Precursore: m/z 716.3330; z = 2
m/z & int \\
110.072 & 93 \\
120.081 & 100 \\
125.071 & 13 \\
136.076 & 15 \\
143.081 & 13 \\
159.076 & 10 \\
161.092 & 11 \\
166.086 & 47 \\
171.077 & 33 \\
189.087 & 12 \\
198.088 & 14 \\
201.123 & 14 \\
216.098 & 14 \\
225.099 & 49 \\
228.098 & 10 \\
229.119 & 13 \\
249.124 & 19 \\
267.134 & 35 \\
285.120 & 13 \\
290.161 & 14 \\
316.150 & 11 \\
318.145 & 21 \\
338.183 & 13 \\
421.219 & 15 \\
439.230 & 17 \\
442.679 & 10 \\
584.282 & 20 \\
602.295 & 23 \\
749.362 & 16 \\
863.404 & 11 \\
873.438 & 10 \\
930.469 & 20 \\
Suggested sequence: HSLTYFNTGGSTF
Assignment confidence: near certain
Mods: none | Calculated monoisotopic mass: 1430.6466 Da | Explained intensity: 80% | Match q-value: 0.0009 | Neutral mass: 1430.651 Da | Specificity: one end was not made by the enzyme
Assigned peaks:
- 166.086: y1
- 267.134: y2
- 225.099: b2
- 338.183: b3
- 439.230: b4
- 602.295: b5
- 749.362: b6
- 863.404: b7
- 249.124: y2-H2O
- 421.219: b4-H2O
- 584.282: b5-H2O
- 159.076: TG internal
- 161.092: ST-CO internal
- 171.077: ST-H2O internal
- 189.087: ST internal
- 198.088: NT-H2O internal
- 201.123: SL internal
- 216.098: NT internal
- 110.072: imm H
- 120.081: imm F
- 136.076: imm Y

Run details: Proteins were cut into peptides with trypsin. Acquired on Q Exactive.